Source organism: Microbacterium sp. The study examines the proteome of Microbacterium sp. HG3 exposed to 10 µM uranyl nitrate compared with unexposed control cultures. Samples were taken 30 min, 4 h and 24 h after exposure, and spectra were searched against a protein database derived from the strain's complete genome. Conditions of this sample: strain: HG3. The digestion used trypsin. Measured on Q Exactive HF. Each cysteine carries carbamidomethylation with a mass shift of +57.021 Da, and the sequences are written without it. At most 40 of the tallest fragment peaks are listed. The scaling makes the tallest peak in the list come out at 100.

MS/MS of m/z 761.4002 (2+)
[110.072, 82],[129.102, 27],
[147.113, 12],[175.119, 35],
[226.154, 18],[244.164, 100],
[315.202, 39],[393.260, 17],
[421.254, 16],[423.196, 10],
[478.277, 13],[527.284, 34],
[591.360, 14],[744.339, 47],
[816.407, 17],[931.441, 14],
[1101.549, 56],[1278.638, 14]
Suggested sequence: LGLHGLDTTSPDAPK (confident)
Modifications: none | Elemental formula: C66H108N18O23 | Monoisotopic mass: 1520.7835 Da | Precursor error: +1.6 ppm | Matched intensity: 85% | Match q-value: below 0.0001 | Order not shown by the fragments: L1-H4, T8-S10, P11-D12
Assigned peaks: 147.113 (y1) | 244.164 (y2) | 315.202 (y3) | 527.284 (y5) | 816.407 (y8) | 931.441 (y9) | 1101.549 (y11) | 421.254 (b4) | 478.277 (b5) | 591.360 (b6) | 1278.638 (b13) | 129.102 (y1-18) | 226.154 (y2-18) | 393.260 (a4) | 423.196 (int HGLD) | 110.072 (imm H)